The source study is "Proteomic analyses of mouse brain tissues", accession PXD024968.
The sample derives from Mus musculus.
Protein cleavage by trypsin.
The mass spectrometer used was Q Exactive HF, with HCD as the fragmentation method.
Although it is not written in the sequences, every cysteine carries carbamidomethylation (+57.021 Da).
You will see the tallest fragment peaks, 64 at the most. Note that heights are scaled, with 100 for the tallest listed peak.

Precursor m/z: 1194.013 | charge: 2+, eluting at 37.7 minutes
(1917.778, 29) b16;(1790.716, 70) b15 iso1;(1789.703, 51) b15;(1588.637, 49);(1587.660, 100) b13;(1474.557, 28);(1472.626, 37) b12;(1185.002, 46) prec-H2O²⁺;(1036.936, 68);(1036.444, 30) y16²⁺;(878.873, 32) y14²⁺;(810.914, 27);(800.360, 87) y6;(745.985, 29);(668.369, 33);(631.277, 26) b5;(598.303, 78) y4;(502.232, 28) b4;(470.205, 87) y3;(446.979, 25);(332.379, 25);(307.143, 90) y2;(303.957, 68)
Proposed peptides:
* SLDWENPTEREDDSDKYCK: probable, 90%
Mods: only the fixed ones; Calculated monoisotopic mass: 2386.0019 Da; Explained intensity: 69%; Bond coverage: 8 of 18; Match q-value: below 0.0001; Protein: Glycogen debranching enzyme (Agl, F8VPN4); Residues: 64-82; Precursor neutral mass: 2386.011 Da; Residues the ladder does not order: S1-D3, N6-D12, S14-D15, C18-K19